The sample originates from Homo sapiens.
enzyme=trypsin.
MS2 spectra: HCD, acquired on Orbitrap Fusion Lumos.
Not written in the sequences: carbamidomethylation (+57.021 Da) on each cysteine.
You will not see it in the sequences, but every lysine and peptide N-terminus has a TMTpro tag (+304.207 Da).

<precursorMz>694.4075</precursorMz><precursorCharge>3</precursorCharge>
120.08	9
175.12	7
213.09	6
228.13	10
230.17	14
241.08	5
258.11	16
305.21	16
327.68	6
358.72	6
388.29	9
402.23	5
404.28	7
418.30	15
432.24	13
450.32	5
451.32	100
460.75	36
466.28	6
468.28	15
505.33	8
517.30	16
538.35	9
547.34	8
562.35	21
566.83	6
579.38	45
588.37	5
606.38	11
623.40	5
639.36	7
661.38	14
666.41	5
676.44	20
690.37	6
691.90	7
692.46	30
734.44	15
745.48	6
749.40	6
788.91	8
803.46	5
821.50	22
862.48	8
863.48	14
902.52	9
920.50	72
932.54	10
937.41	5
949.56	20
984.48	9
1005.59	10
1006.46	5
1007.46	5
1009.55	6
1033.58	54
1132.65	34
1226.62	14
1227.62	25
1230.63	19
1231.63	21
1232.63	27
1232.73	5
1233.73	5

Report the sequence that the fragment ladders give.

At charge 3+, a precursor m/z of 694.4075 gives a neutral mass of 2080.201 Da.

The y series is read from the C-terminus and starts from water plus a proton (19.018):
y1 451.32: +432.30 = K(+304.21)
y2 579.38: +128.06 = Q
y3 692.46: +113.08 = L/I
y4 821.50: +129.04 = E
y5 949.56: +128.06 = Q
Mass difference, last y ion to MH+: 1131.65 = an unread stretch

Take a proton (1.007) as the start and read the b series from the N-terminus:
b1 418.30: +417.29 = L/I with the terminal +304.21
b2 505.33: +87.03 = S
b3 606.38: +101.05 = T
b4 734.44: +128.06 = Q
b5 863.48: +129.04 = E
b6 920.50: +57.02 = G
b7 1033.58: +113.08 = L/I
b8 1132.65: +99.07 = V

LSTQEGLVQELQK is the matched peptide, and its calculated mass is 2080.203 Da. Caveat: nothing in these steps tells L from I.

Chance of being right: 99%
Assigned peaks: 451.32 = y1 +K, 579.38 = y2 +Q, 692.46 = y3 +L, 821.50 = y4 +E, 949.56 = y5 +Q, 418.30 = b1 +L, 505.33 = b2 +S, 606.38 = b3 +T, 734.44 = b4 +Q, 863.48 = b5 +E, 920.50 = b6 +G, 1033.58 = b7 +L, 1132.65 = b8 +V, 562.35 = y2-17, 932.54 = y5-17, 466.28 = y5-18(2+), 588.37 = b3-18, 1005.59 = a7, 228.13 = internal-VQ, 258.11 = internal-QE, 305.21 = cleaved tag